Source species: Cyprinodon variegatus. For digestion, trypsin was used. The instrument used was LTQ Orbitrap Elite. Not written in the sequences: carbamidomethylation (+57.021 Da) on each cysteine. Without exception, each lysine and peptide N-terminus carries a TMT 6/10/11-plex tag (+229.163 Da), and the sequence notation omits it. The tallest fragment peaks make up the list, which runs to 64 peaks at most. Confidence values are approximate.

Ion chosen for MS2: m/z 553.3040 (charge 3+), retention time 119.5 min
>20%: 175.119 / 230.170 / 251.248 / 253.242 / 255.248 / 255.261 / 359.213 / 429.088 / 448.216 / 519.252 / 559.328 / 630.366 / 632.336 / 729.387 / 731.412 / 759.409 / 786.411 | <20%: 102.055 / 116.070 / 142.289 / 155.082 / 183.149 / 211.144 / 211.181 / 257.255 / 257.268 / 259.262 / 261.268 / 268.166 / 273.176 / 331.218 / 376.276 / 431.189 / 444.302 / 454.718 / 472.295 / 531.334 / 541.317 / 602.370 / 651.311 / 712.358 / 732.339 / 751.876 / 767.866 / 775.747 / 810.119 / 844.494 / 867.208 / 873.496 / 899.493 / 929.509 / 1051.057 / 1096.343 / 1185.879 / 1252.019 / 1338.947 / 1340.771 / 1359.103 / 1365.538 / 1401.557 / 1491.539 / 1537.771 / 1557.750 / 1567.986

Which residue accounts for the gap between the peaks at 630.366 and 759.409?
Subtraction gives 129.043, which matches the residue mass of glutamate (E) (129.043).

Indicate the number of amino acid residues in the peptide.
It has 14 residues.

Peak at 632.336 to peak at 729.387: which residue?
The separation is 97.051, consistent with proline (P) at residue mass 97.053.

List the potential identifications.
#1 ELSAELGPLAGSER - 99%

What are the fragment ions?
b5+	759.409
b4+	630.366
b3+	559.328
y5+	519.252
y7+	729.387
y8+	786.411
y6+	632.336
a5+	731.412
intact tag	230.170
y4+	448.216
b1+	359.213
y1+	175.119
int. GP	155.082
b7+	929.509
int. PL-CO	183.149
b2+	472.295
a4+	602.370
b3-H2O+	541.317
imm(E)	102.055
int. PL	211.144
y9+	899.493
a3+	531.334
a1+	331.218
y4-NH3+	431.189
int. LGP	268.166
a2+	444.302
y7-NH3+	712.358

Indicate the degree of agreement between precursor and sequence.
Error in ppm: +1.0 (calculated m/z 553.3035).

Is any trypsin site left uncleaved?
Missed cleavages: none.